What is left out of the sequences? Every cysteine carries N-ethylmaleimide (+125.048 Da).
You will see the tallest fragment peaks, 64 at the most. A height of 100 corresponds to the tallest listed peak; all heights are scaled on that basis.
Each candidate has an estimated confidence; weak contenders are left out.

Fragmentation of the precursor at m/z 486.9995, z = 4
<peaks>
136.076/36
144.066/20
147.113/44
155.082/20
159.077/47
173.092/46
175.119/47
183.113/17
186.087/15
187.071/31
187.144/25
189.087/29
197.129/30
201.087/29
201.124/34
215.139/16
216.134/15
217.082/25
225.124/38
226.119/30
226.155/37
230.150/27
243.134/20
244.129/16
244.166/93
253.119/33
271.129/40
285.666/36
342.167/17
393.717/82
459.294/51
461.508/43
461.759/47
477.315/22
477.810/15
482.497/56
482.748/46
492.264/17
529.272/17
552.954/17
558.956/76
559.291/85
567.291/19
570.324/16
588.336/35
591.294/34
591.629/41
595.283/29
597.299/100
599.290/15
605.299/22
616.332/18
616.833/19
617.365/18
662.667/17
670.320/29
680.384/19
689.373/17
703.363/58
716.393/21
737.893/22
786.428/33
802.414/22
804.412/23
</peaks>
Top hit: (ac)-LDAEDKIKDATDESKPK
Estimated probability: 0.80
Assigned peaks: 147.113 [y(1)], 155.082 [internal AT-H2O], 159.077 [internal DA-CO], 173.092 [internal AT], 187.071 [internal DA], 189.087 [internal TD-CO], 201.087 [internal AE], 216.134 [internal SK], 217.082 [internal TD], 226.155 [y(2)-H2O], 230.150 [y(4)(2+)], 243.134 [a(2)], 244.129 [internal DK], 244.166 [y(2)], 253.119 [b(2)-H2O], 271.129 [b(2)], 285.666 [y(5)-H2O(2+)], 342.167 [b(3)], 459.294 [y(4)], 482.497 [parent-H2O(4+)], 482.748 [parent-NH3(4+)], 492.264 [y(13)(3+)], 558.956 [y(15)(3+)], 559.291 [y(15)(3+) 13C], 570.324 [y(5)-H2O], 588.336 [y(5)], 597.299 [y(16)(3+)], 616.332 [y(11)(2+)], 616.833 [y(11)(2+) 13C], 670.320 [b(12)-H2O(2+)], 680.384 [y(12)(2+)], 703.363 [y(6)], 737.893 [y(13)(2+)], 802.414 [y(14)(2+)], 804.412 [y(7)]

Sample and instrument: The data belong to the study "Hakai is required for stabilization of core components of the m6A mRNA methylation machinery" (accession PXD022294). In terms of species, the sample is from Drosophila melanogaster. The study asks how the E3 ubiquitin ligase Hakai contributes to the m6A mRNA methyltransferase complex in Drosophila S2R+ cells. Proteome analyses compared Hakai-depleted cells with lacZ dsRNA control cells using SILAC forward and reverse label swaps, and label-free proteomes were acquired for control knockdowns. Cleavage enzyme: trypsin. MS instrument: Q Exactive Plus | fragmentation: HCD.